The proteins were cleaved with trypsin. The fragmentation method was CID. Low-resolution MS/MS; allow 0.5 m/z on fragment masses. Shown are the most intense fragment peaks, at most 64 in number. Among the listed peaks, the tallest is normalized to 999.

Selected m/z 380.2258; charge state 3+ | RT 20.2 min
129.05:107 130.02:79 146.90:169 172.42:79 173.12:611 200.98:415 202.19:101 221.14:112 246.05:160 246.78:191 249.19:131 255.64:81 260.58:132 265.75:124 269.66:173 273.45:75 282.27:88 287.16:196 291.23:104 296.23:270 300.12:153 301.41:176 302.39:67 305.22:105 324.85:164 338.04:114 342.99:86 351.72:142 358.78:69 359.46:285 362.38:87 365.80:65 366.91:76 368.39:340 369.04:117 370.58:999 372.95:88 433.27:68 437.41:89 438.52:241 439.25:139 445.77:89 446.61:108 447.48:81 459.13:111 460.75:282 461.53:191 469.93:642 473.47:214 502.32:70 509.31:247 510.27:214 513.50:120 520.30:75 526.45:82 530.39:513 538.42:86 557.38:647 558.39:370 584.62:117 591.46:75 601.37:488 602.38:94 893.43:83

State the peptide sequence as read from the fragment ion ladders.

The precursor, m/z 380.2258 with charge state 3+, has neutral mass 1137.656 Da.

y ions, from the C-terminus, starting at water plus a proton (19.018):
y2 246.05: +227.03 = a gap (could be A + R, or K/Q + V, or L/I + N, in either order)
y3 359.46: +113.41 = L/I
y4 473.47: +114.01 = N
y5 530.39: +56.92 = G
y6 601.37: +70.98 = A
Whole peptide (MH+) minus the last y ion: 537.29 = residues left unassigned

Starting from a proton (1.007), the b series reads from the N-terminus:
b2 200.98: +199.97 = a gap (could be A + E, or L/I + S, or T + V, in either order)
b3 338.04: +137.06 = H
b4 437.41: +99.37 = V
b5 538.42: +101.01 = T
b? 893.43: +355.01 = residues left unassigned
From the final b ion to the whole peptide (MH+ minus water): 227.22 = a gap (could be A + R, or K/Q + V, or L/I + N, in either order)

What the steps support is {199.97}HVTAGNL{227.03}; they leave the rest open. Leu and Ile weigh the same, so both are written L.

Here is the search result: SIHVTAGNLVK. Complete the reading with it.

199.97 = SI (calculated 200.116)
227.03 = VK (calculated 227.163)
Peptide mass: 1137.651 Da (calculated).

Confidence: firm
Assignments:
y2 246.05
y3 359.46
y4 473.47
y5 530.39
y5^2 265.75
y6 601.37
y6^2 301.41
y7^2 351.72
y9^2 469.93
y10^2 526.45
b2 200.98
b3 338.04
b4 437.41
b5 538.42
b5^2 269.66
b6^2 305.22
b9 893.43
y1-H2O 129.05
b5-H2O 520.30
b6-H2O 591.46
b7-H2O^2 324.85
a2 173.12
y6+i 602.38